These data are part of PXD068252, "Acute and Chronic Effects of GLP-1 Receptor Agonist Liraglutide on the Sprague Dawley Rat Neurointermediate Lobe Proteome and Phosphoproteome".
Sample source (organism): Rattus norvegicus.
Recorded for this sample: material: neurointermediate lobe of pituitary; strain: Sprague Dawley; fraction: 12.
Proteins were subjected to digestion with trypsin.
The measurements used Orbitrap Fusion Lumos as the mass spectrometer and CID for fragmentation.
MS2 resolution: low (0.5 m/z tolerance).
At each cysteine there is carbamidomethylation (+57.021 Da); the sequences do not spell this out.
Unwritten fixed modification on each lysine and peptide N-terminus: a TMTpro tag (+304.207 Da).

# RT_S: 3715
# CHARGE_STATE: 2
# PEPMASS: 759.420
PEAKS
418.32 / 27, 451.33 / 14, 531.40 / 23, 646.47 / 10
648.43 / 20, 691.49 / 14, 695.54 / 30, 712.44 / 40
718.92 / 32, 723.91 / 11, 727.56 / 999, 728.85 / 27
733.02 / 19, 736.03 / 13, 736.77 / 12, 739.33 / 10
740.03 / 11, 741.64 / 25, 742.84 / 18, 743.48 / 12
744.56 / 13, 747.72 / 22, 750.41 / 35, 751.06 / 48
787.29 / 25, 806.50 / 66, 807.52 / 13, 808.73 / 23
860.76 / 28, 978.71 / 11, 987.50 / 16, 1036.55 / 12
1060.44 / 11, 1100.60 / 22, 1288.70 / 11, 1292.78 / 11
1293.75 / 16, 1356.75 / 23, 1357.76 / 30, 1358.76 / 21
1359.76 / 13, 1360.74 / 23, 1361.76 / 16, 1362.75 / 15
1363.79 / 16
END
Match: LLCDNM(+15.99)K [very likely, 90%]
Modified residues: oxidation on M6
Calculated mass: 1516.8239 Da
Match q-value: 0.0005
Observed mass: 1516.825 Da
Stretches of unproven order: C3-D4, N5-M6
Explained peaks: 418.32 b1, 451.33 y1, 531.40 b2, 695.54 y3-NH3, 712.44 y3, 750.41 precursor-H2O++, 806.50 b4, 807.52 b4 isotope, 1100.60 y6